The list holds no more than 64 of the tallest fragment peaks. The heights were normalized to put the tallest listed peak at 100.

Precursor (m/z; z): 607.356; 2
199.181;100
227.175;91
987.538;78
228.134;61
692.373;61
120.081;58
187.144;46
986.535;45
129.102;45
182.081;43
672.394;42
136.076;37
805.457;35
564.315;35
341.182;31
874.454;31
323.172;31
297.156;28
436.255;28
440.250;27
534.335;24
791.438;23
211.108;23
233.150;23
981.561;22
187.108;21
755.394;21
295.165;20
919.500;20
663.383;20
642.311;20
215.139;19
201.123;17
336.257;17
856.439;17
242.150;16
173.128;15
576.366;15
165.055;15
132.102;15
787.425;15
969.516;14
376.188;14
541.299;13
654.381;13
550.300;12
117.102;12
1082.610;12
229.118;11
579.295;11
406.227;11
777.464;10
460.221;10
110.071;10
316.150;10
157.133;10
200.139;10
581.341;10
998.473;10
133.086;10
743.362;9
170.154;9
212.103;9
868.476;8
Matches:
- LLLSDPDKVTI: almost certain
Mods: none
Elemental formula: C55H96N12O18
Calculated monoisotopic mass: 1212.6966 Da
Explained intensity: 35%
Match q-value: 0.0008
Measured neutral mass: 1212.697 Da
Stretches of unproven order: P6-V9
Marked peaks:
199.181;100 (a2)
227.175;91 (b2)
987.538;78 (y9)
228.134;61 (none)
692.373;61 (none)
120.081;58 (none)
187.144;46 (none)
986.535;45 (none)
129.102;45 (none)
182.081;43 (none)
672.394;42 (y6)
136.076;37 (none)
805.457;35 (none)
564.315;35 (none)
341.182;31 (PDK internal)
874.454;31 (y8)
323.172;31 (none)
297.156;28 (none)
436.255;28 (none)
440.250;27 (PDKV internal)
534.335;24 (none)
791.438;23 (none)
211.108;23 (none)
233.150;23 (y2)
981.561;22 (b9)
187.108;21 (none)
755.394;21 (none)
295.165;20 (none)
919.500;20 (none)
663.383;20 (none)
642.311;20 (none)
215.139;19 (y2-H2O)
201.123;17 (none)
336.257;17 (none)
856.439;17 (y8-H2O)
242.150;16 (none)
173.128;15 (none)
576.366;15 (none)
165.055;15 (none)
132.102;15 (y1)
787.425;15 (y7)
969.516;14 (none)
376.188;14 (none)
541.299;13 (PDKVT internal)
654.381;13 (y6-H2O)
550.300;12 (none)
117.102;12 (none)
1082.610;12 (b10)
229.118;11 (none)
579.295;11 (none)
406.227;11 (none)
777.464;10 (none)
460.221;10 (none)
110.071;10 (none)
316.150;10 (LSD internal)
157.133;10 (none)
200.139;10 (none)
581.341;10 (none)
998.473;10 (none)
133.086;10 (none)
743.362;9 (none)
170.154;9 (none)
212.103;9 (none)
868.476;8 (none)
Probably mixed in: VQPPQLQQLY (2+), giving y1 182.081, b2 228.134, y2 295.165, b5 550.300, b6 663.383, b7 791.438, b8 919.500, y8 986.535

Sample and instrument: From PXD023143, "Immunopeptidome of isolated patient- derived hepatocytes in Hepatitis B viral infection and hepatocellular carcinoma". Sample source (organism): Homo sapiens. Recorded for this sample: extract: HLA-I bound peptides (immunoprecipitation). The experiment did not involve protease digestion of the sample. The fragmentation method was HCD, and the measurements were made on Orbitrap Fusion Lumos.